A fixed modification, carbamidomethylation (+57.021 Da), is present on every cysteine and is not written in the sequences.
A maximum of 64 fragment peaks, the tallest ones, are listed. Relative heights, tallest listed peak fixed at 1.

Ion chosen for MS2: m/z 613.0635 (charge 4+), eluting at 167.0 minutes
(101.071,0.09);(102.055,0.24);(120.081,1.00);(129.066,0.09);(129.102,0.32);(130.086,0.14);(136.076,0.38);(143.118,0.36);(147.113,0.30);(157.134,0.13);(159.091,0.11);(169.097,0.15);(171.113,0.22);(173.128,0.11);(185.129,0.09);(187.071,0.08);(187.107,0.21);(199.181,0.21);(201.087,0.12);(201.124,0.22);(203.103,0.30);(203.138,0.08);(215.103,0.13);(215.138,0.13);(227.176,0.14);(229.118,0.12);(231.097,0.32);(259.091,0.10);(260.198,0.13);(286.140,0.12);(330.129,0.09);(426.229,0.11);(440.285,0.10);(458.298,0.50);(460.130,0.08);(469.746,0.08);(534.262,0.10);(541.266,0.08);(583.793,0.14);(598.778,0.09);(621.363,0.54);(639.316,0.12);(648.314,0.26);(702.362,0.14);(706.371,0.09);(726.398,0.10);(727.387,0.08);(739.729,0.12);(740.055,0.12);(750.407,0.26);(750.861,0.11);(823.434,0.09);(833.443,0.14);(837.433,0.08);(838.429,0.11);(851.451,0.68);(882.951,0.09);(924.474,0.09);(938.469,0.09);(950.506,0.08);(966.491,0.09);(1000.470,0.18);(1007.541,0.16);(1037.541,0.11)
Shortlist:
1. VDGPAQRELAEEFGVTEYPTLK (confident, 99%)
Calculated monoisotopic mass: 2448.2173 Da; Precursor error: +3.1 ppm; Matched intensity: 69%; From protein: Protein disulfide-isomerase A2 (PDIA2, Q13087); Neutral mass: 2448.225 Da
Peaks accounted for: [(101.071, "imm Q"), (102.055, "imm E"), (120.081, "imm F"), (129.102, "y1-H2O"), (130.086, "y1-NH3"), (136.076, "imm Y"), (147.113, "y1"), (157.134, "internal LA-CO"), (169.097, "internal PA"), (173.128, "internal VT-CO"), (185.129, "internal LA"), (187.107, "a2"), (201.087, "internal AE"), (201.124, "internal VT"), (203.103, "internal TE-CO"), (215.103, "b2"), (215.138, "internal TL"), (231.097, "internal TE"), (259.091, "internal EE"), (260.198, "y2"), (330.129, "internal AEE"), (426.229, "y7²⁺"), (440.285, "y4-H2O"), (458.298, "y4"), (583.793, "b11²⁺"), (621.363, "y5"), (639.316, "b12-H2O²⁺"), (648.314, "b12²⁺"), (706.371, "b7-H2O"), (750.407, "y6"), (833.443, "y7-H2O"), (851.451, "y7"), (1007.541, "y9"), (1037.541, "b10")]

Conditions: The sample is from Homo sapiens. The sample: material: colorectal tissue, microdissected cells (FFPE); clinical group: cancer. The proteins had been digested by trypsin. These are HCD spectra.